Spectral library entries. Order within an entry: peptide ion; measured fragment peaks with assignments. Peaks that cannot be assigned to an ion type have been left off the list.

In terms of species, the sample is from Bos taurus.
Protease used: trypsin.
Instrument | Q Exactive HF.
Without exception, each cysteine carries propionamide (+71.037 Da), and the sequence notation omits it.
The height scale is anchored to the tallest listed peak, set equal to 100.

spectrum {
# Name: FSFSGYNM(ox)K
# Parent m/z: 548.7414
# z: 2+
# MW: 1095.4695
- [120.081] 100 = imm. F
- [129.102] 10 = y1-H2O
- [147.112] 5 = y1
- [207.113] 36 = a2
- [217.097] 6 = b2-H2O
- [235.107] 19 = b2
- [294.145] 4 = y2
- [408.195] 4 = y3
- [571.260] 5 = y4
- [628.277] 9 = y5
- [651.308] 11 = y6-CH4SO
- [715.302] 18 = y6
- [862.370] 12 = y7
- [949.401] 5 = y8
}
P(correct): 99%

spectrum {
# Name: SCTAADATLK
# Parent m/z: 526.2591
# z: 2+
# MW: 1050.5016
- [74.060] 36 = imm. T
- [84.081] 45 = imm. K-NH3
- [86.097] 53 = imm. L/I
- [129.102] 57 = y1-H2O
- [130.086] 23 = y1-NH3
- [147.112] 35 = y1
- [234.090] 100 = a2
- [258.107] 41 = AAD internal
- [262.084] 42 = b2
- [386.713] 28 = y8-H2O++
- [432.283] 16 = y4
- [618.342] 43 = y6
- [689.384] 57 = y7
- [790.425] 75 = y8
}
P(correct): 99%